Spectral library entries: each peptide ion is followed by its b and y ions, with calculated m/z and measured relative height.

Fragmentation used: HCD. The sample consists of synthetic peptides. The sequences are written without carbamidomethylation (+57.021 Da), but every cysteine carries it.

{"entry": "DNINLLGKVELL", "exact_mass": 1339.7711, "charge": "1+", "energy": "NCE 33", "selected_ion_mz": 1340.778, "mz_values": [1209.684, 1096.600, 967.557, 884.582, 868.489, 771.497, 740.394, 683.372, 658.413, 601.392, 570.288, 457.204, 343.161, 230.077, 132.102], "intensity_values": [164, 308, 538, 43, 71, 123, 139, 280, 380, 193, 999, 740, 373, 332, 91], "label": ["b11", "b10", "b9", "y8", "b8", "y7", "b7", "b6", "y6", "y5", "b5", "b4", "b3", "b2", "y1"]}

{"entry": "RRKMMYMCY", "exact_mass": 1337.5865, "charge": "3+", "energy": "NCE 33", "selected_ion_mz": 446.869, "mz_values": [866.449, 703.385, 579.264, 572.345, 499.248, 433.728, 352.196, 342.112, 313.210, 221.156, 182.081], "intensity_values": [66, 29, 220, 20, 999, 516, 82, 144, 21, 12, 586], "label": ["b6", "b5", "b8^2+", "b4", "b7^2+", "b6^2+", "b5^2+", "y2", "b2", "b3^2+", "y1"]}

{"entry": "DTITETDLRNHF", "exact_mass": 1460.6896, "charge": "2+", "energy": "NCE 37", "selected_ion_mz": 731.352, "mz_values": [1245.622, 1159.559, 1132.538, 1045.516, 1031.490, 902.448, 801.400, 686.373, 573.289, 566.773, 560.256, 516.249, 451.728, 431.214, 417.188, 330.166, 303.145, 217.082, 166.086], "intensity_values": [96, 60, 748, 52, 369, 318, 204, 999, 118, 59, 38, 37, 35, 121, 115, 67, 130, 497, 150], "label": ["y10", "b10", "y9", "b9", "y8", "y7", "y6", "y5", "y4", "y9^2+", "b5", "y8^2+", "y7^2+", "b4", "y3", "b3", "y2", "b2", "y1"]}

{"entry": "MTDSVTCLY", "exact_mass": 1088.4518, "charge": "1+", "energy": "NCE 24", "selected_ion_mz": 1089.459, "mz_values": [958.419, 908.385, 857.371, 795.301, 742.344, 655.312, 635.271, 556.244, 534.223, 455.196, 435.154, 348.122, 295.165, 233.095, 182.081], "intensity_values": [21, 999, 53, 469, 63, 88, 435, 836, 326, 273, 113, 62, 48, 18, 4], "label": ["y8", "b8", "y7", "b7", "y6", "y5", "b6", "y4", "b5", "y3", "b4", "b3", "y2", "b2", "y1"]}

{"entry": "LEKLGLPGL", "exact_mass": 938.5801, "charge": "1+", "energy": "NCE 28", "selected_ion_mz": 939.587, "mz_values": [826.503, 808.493, 751.471, 697.461, 654.419, 541.334, 484.313, 371.229, 286.176, 243.134], "intensity_values": [23, 25, 38, 72, 999, 184, 110, 47, 141, 25], "label": ["y8", "b8", "b7", "y7", "b6", "b5", "b4", "b3", "y3", "b2"]}

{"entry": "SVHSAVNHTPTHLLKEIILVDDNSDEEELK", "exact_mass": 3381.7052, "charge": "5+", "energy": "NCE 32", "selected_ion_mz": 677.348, "mz_values": [1193.480, 1078.453, 1046.089, 989.547, 963.427, 933.005, 876.463, 849.384, 832.406, 811.942, 807.436, 762.352, 747.894, 697.729, 695.347, 691.352, 660.034, 647.325, 634.810, 630.318, 622.339, 584.644, 581.304, 566.281, 539.730, 518.282, 482.236, 467.230, 461.237, 425.195, 423.543, 416.707, 411.199, 389.239, 324.167, 324.166, 260.197, 187.108, 147.113], "intensity_values": [395, 221, 72, 155, 264, 214, 205, 830, 141, 119, 89, 999, 289, 192, 256, 266, 573, 888, 274, 136, 671, 246, 210, 116, 37, 529, 182, 838, 62, 81, 138, 526, 221, 328, 855, 855, 798, 292, 760], "label": ["y10", "y9", "b19^2+", "b18^2+", "y8", "b17^2+", "b16^2+", "y7", "b8", "b15^2+", "b22^3+", "y6", "b14^2+", "b19^3+", "b7", "b13^2+", "b18^3+", "y5", "b12^2+", "y16^3+", "b17^3+", "b16^3+", "b6", "b11^2+", "y9^2+", "y4", "b5", "b9^2+", "b13^3+", "y7^2+", "b12^3+", "b8^2+", "b4", "y3", "b3", "y5^2+", "y2", "b2", "y1"]}

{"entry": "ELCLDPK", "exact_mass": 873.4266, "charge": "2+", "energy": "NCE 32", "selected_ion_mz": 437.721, "mz_values": [745.391, 632.307, 516.249, 472.277, 403.165, 373.199, 359.193, 316.657, 244.166, 243.134, 147.113], "intensity_values": [7, 117, 1, 55, 22, 2, 60, 6, 999, 21, 88], "label": ["y6", "y5", "b4", "y4", "b3", "y6^2+", "y3", "y5^2+", "y2", "b2", "y1"]}

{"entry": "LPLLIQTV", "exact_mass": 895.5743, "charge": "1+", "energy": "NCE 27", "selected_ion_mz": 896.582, "mz_values": [783.497, 779.503, 686.445, 678.455, 573.361, 550.396, 460.277, 437.312, 347.193, 324.228, 219.134, 211.144, 118.086], "intensity_values": [100, 200, 14, 414, 36, 585, 42, 999, 80, 638, 10, 183, 14], "label": ["y7", "b7", "y6", "b6", "y5", "b5", "y4", "b4", "y3", "b3", "y2", "b2", "y1"]}

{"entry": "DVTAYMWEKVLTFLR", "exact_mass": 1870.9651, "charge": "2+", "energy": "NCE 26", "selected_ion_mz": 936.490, "mz_values": [1556.829, 1485.792, 1336.661, 1322.729, 1223.577, 1191.688, 1005.609, 996.413, 878.976, 876.567, 867.371, 829.442, 778.918, 748.472, 743.400, 681.291, 661.868, 649.403, 596.348, 550.251, 536.319, 435.271, 387.187, 316.150, 288.203, 215.103, 175.119], "intensity_values": [52, 235, 61, 624, 132, 999, 597, 71, 140, 478, 53, 581, 290, 450, 314, 271, 235, 371, 137, 564, 272, 101, 522, 275, 51, 320, 230], "label": ["y12", "y11", "b11", "y10", "b10", "y9", "y8", "b8", "y14^2+", "y7", "b7", "y13^2+", "y12^2+", "y6", "y11^2+", "b6", "y10^2+", "y5", "y9^2+", "b5", "y4", "y3", "b4", "b3", "y2", "b2", "y1"]}

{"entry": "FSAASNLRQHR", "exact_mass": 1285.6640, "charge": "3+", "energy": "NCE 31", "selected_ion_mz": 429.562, "mz_values": [570.305, 526.789, 491.270, 455.752, 440.236, 412.236, 377.182, 355.214, 312.178, 306.145, 235.108, 175.119], "intensity_values": [999, 783, 178, 70, 20, 9, 2, 8, 15, 2, 58, 117], "label": ["y10^2+", "y9^2+", "y8^2+", "y7^2+", "y3", "y6^2+", "b4", "y5^2+", "y2", "b3", "b2", "y1"]}

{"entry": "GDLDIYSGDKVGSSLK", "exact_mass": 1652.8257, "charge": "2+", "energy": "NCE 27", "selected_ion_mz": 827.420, "mz_values": [1253.674, 1140.589, 977.526, 890.494, 821.368, 741.396, 718.446, 684.854, 677.314, 627.340, 590.351, 570.798, 514.251, 491.282, 401.167, 286.140, 147.113], "intensity_values": [147, 999, 742, 303, 217, 439, 171, 234, 121, 334, 89, 188, 334, 190, 748, 176, 284], "label": ["y12", "y11", "y10", "y9", "b8", "y14^2+", "y7", "y13^2+", "b6", "y12^2+", "y6", "y11^2+", "b5", "y5", "b4", "b3", "y1"]}

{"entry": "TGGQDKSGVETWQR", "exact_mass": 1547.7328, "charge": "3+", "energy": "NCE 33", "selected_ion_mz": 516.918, "mz_values": [962.469, 875.437, 830.400, 818.416, 731.332, 724.350, 719.347, 695.839, 603.299, 590.305, 545.786, 489.257, 303.178, 295.656, 175.119, 159.076], "intensity_values": [495, 309, 206, 149, 342, 933, 749, 637, 301, 999, 167, 663, 500, 133, 710, 625], "label": ["y8", "y7", "b9", "y6", "b8", "y13^2+", "y5", "y12^2+", "y10^2+", "y4", "y9^2+", "y3", "y2", "y4^2+", "y1", "b2"]}